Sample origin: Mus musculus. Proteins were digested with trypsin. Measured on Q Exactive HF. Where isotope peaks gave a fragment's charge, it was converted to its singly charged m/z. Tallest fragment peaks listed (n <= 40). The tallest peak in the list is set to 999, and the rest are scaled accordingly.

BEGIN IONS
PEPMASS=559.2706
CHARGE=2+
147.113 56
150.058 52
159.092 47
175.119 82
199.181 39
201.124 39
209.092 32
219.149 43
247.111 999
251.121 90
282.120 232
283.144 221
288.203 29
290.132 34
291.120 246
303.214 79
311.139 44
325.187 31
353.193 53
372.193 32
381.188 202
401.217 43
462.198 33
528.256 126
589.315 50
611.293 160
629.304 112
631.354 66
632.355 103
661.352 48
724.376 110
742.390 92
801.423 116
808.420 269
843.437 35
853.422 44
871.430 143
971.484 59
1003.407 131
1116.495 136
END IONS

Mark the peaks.
150.058 [y1] | 247.111 [y2] | 282.120 [b3] | 381.188 [b4] | 528.256 [b5] | 629.304 [b6] | 742.390 [b7] | 871.430 [b8] | 611.293 [b6-H2O] | 724.376 [b7-H2O] | 853.422 [b8-H2O] | 353.193 [a4] | 843.437 [a8]

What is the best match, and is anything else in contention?
- SGHVFTIEPM: 0.99

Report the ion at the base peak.
At m/z 247.111: y2, corresponding to the last 2 residues (PM), charge 1+.

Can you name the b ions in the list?
b3, b4, b5, b6, b7 and b8.

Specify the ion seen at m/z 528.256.
The peak at m/z 528.256 is the ion b5, which here means the first 5 residues (SGHVF), charge 1+.

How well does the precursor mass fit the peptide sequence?
From the calculated m/z, 559.2710, an error of -0.7 ppm follows.